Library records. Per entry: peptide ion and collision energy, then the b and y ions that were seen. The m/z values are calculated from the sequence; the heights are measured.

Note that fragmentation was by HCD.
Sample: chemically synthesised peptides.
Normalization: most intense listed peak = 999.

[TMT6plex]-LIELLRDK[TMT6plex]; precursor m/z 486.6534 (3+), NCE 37
{324.206, 48} <y_3++>
{343.254, 493} <b_1>
{376.276, 433} <y_1>
{380.748, 48} <y_4++>
{437.290, 614} <y_5++>
{456.338, 530} <b_2>
{484.329, 108} <b_6++>
{491.303, 590} <y_2>
{501.811, 84} <y_6++>
{541.842, 193} <b_7++>
{558.353, 289} <y_7++>
{585.381, 999} <b_3>
{647.404, 12} <y_3>
{698.465, 541} <b_4>
{811.549, 108} <b_5>
{1115.699, 12} <y_7>

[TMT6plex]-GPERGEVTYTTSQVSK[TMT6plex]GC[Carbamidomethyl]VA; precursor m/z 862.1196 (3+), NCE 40
{189.123, 80} <y_2>
{287.192, 310} <b_1>
{335.198, 180} <b_4++>
{349.154, 50} <y_3>
{363.708, 60} <b_5++>
{384.244, 30} <b_2>
{428.230, 699} <b_6++>
{477.764, 190} <b_7++>
{513.287, 400} <b_3>
{528.288, 519} <b_8++>
{609.819, 410} <b_9++>
{660.343, 440} <b_10++>
{669.388, 100} <b_4>
{710.867, 280} <b_11++>
{754.383, 240} <b_12++>
{818.412, 320} <b_13++>
{850.465, 999} <y_6>
{855.452, 300} <b_6>
{867.947, 100} <b_14++>
{911.463, 70} <b_15++>
{949.534, 370} <y_7>
{954.521, 120} <b_7>
{1055.568, 140} <b_8>
{1077.592, 140} <y_8>
{1164.624, 150} <y_9>
{1218.632, 110} <b_9>
{1265.672, 100} <y_10>
{1319.679, 60} <b_10>
{1366.720, 50} <y_11>
{1507.759, 60} <b_12>
{1635.818, 50} <b_13>

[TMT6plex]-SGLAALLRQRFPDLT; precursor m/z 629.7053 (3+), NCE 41
{120.066, 154} <y_1>
{233.150, 61} <y_2>
{317.202, 92} <b_1>
{374.224, 138} <b_2>
{445.229, 77} <y_4>
{487.308, 354} <b_3>
{506.329, 154} <b_8++>
{558.345, 907} <b_4>
{570.359, 77} <b_9++>
{573.325, 15} <y_9++>
{592.298, 46} <y_5>
{629.382, 999} <b_5>
{648.409, 46} <b_10++>
{700.904, 46} <y_12++>
{742.466, 292} <b_6>
{748.399, 46} <y_6>
{770.470, 46} <b_12++>
{785.957, 61} <y_14++>
{827.983, 15} <b_13++>
{855.550, 61} <b_7>
{876.457, 92} <y_7>

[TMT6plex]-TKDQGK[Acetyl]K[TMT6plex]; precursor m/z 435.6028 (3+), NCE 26
{273.694, 150} <y_2++>
{287.674, 90} <b_3++>
{302.205, 160} <y_3++>
{351.703, 50} <b_4++>
{366.234, 50} <y_4++>
{376.276, 999} <y_1>
{380.214, 30} <b_5++>
{423.748, 60} <y_5++>
{459.313, 460} <b_2>
{465.266, 20} <b_6++>
{546.381, 220} <y_2>
{574.340, 220} <b_3>
{603.403, 480} <y_3>
{702.398, 70} <b_4>
{731.461, 10} <y_4>
{759.420, 60} <b_5>

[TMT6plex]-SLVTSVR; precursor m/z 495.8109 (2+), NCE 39
{175.119, 999} <y_1>
{274.187, 60} <y_2>
{317.202, 220} <b_1>
{361.219, 60} <y_3>
{430.286, 470} <b_2>
{462.267, 120} <y_4>
{529.355, 490} <b_3>
{561.336, 140} <y_5>
{630.402, 360} <b_4>
{674.420, 160} <y_6>
{717.434, 599} <b_5>
{816.503, 180} <b_6>

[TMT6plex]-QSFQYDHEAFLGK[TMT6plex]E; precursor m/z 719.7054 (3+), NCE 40
{120.081, 220} <immonium F>
{358.229, 310} <b_1>
{445.261, 370} <b_2>
{505.318, 150} <y_2>
{562.340, 839} <y_3>
{568.272, 579} <b_7++>
{580.319, 10} <y_8++>
{592.329, 430} <b_3>
{632.793, 569} <b_8++>
{668.312, 240} <b_9++>
{675.424, 529} <y_4>
{720.388, 589} <b_4>
{741.846, 20} <b_10++>
{822.492, 340} <y_5>
{883.451, 160} <b_5>
{893.529, 380} <y_6>
{998.478, 999} <b_6>
{1022.572, 120} <y_7>
{1135.537, 20} <b_7>
{1159.631, 20} <y_8>

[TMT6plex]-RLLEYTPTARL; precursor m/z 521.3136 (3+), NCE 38
{132.102, 50} <y_1>
{193.639, 140} <b_1++>
{250.181, 50} <b_2++>
{279.174, 270} <y_5++>
{288.203, 20} <y_2>
{306.723, 70} <b_3++>
{329.698, 30} <y_6++>
{359.240, 50} <y_3>
{371.245, 529} <b_4++>
{386.271, 40} <b_1>
{452.776, 230} <b_5++>
{460.288, 190} <y_4>
{503.300, 440} <b_6++>
{551.827, 50} <b_7++>
{557.341, 999} <y_5>
{602.350, 280} <b_8++>
{612.439, 20} <b_3>
{637.869, 110} <b_9++>
{658.388, 180} <y_6>
{741.482, 120} <b_4>
{821.452, 180} <y_7>
{904.545, 50} <b_5>
{950.494, 60} <y_8>
{1005.593, 40} <b_6>
{1063.578, 30} <y_9>
{1176.662, 20} <y_10>

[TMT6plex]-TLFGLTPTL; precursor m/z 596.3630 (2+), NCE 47
{132.102, 60} <y_1>
{233.150, 320} <y_2>
{330.202, 150} <y_3>
{331.218, 539} <b_1>
{444.302, 569} <b_2>
{591.370, 430} <b_3>
{648.392, 999} <b_4>
{761.476, 180} <b_5>
{862.524, 30} <b_6>

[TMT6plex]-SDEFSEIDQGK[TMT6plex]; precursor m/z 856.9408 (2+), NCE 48
{317.202, 220} <b_1>
{376.276, 160} <y_1>
{432.229, 999} <b_2>
{433.297, 240} <y_2>
{561.272, 519} <b_3>
{561.356, 150} <y_3>
{676.383, 60} <y_4>
{708.340, 200} <b_4>
{789.467, 20} <y_5>
{795.372, 170} <b_5>
{924.415, 130} <b_6>
{1037.499, 10} <b_7>
{1152.526, 50} <b_8>